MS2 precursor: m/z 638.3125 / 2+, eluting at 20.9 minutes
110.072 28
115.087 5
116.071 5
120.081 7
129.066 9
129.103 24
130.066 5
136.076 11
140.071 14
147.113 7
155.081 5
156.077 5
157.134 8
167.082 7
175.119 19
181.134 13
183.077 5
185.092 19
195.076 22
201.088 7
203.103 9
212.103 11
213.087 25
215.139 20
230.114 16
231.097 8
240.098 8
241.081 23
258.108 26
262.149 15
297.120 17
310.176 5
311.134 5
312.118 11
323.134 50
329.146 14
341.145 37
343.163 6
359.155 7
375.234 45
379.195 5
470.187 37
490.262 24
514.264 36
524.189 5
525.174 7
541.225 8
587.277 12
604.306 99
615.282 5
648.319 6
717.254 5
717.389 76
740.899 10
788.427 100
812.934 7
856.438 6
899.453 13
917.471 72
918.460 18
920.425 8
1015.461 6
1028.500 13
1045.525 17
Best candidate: ETQEAINDLSR
Assignment confidence: high
Next best: nothing close
Chemical formula: C51H86N16O22
Theoretical neutral mass: 1274.6103 Da
Precursor mass error: +0.1 ppm
Intensity explained: 65%
Bonds covered: 9 of 10
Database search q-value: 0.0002
Observed mass: 1274.610 Da
Order not fixed by the main ion series: E1-T2
Peak identities: 175.119 y1 | 183.077 int. EA-H2O | 201.088 int. EA | 203.103 a2 | 212.103 int. TQ-H2O | 213.087 b2-H2O | 230.114 int. TQ | 231.097 b2 | 240.098 int. QE-H2O | 258.108 int. QE | 262.149 y2 | 311.134 int. QEA-H2O | 329.146 int. QEA | 341.145 b3-H2O | 343.163 int. IND | 359.155 b3 | 375.234 y3 | 470.187 b4-H2O | 490.262 y4 | 514.264 y9-H2O 2+ | 541.225 b5-H2O | 587.277 y5-NH3 | 604.306 y5 | 717.389 y6 | 788.427 y7 | 899.453 y8-H2O | 917.471 y8 | 1028.500 y9-NH3 | 1045.525 y9

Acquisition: Proteins were digested with trypsin. MS2 spectra: HCD, acquired on Q Exactive.